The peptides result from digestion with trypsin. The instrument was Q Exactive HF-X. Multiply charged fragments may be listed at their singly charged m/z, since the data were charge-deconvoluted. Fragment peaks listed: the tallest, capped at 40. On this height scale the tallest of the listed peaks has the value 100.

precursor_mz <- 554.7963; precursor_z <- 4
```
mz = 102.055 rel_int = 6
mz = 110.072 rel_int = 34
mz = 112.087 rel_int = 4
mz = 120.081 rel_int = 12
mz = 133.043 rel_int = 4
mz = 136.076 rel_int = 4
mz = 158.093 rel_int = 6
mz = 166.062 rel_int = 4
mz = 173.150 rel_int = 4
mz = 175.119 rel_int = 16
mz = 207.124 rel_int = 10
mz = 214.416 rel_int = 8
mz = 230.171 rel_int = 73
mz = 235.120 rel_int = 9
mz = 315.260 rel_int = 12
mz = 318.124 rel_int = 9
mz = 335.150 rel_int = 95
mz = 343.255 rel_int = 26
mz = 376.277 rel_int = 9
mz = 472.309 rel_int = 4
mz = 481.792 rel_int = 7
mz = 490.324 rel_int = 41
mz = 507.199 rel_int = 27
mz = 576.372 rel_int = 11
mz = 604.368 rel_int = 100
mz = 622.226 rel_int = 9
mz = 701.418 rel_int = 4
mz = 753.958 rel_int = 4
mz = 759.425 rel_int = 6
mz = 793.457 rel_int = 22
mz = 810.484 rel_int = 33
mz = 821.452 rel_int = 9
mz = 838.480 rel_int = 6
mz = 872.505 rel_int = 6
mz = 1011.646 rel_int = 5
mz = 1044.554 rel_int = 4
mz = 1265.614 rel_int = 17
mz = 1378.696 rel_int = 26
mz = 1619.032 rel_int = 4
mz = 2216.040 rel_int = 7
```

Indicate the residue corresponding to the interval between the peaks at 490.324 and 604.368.
A residue mass of 114.043, that of asparagine (N), matches the observed gap of 114.044.

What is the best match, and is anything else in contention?
- (+229.16)-IFNPHLNK(+229.16)TAN(+0.98)GDC(+57.02)R, probability 99%

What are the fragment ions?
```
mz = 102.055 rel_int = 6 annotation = ?
mz = 110.072 rel_int = 34 annotation = immonium H
mz = 112.087 rel_int = 4 annotation = immonium R-NH3
mz = 120.081 rel_int = 12 annotation = immonium F
mz = 133.043 rel_int = 4 annotation = immonium C(cam)
mz = 136.076 rel_int = 4 annotation = ?
mz = 158.093 rel_int = 6 annotation = y1-NH3+
mz = 166.062 rel_int = 4 annotation = ?
mz = 173.150 rel_int = 4 annotation = ?
mz = 175.119 rel_int = 16 annotation = y1+
mz = 207.124 rel_int = 10 annotation = internal-PH-CO
mz = 214.416 rel_int = 8 annotation = ?
mz = 230.171 rel_int = 73 annotation = tag ion
mz = 235.120 rel_int = 9 annotation = internal-PH
mz = 315.260 rel_int = 12 annotation = a1+
mz = 318.124 rel_int = 9 annotation = y2-NH3+
mz = 335.150 rel_int = 95 annotation = y2+
mz = 343.255 rel_int = 26 annotation = b1+
mz = 376.277 rel_int = 9 annotation = ?
mz = 472.309 rel_int = 4 annotation = b2-H2O+
mz = 481.792 rel_int = 7 annotation = ?
mz = 490.324 rel_int = 41 annotation = b2+
mz = 507.199 rel_int = 27 annotation = y4+
mz = 576.372 rel_int = 11 annotation = a3+
mz = 604.368 rel_int = 100 annotation = b3+
mz = 622.226 rel_int = 9 annotation = y5+
mz = 701.418 rel_int = 4 annotation = b4+
mz = 753.958 rel_int = 4 annotation = ?
mz = 759.425 rel_int = 6 annotation = ?
mz = 793.457 rel_int = 22 annotation = ?
mz = 810.484 rel_int = 33 annotation = a5+
mz = 821.452 rel_int = 9 annotation = b5-NH3+
mz = 838.480 rel_int = 6 annotation = b5+
mz = 872.505 rel_int = 6 annotation = ?
mz = 1011.646 rel_int = 5 annotation = ?
mz = 1044.554 rel_int = 4 annotation = ?
mz = 1265.614 rel_int = 17 annotation = y9+
mz = 1378.696 rel_int = 26 annotation = y10+
mz = 1619.032 rel_int = 4 annotation = ?
mz = 2216.040 rel_int = 7 annotation = ?
```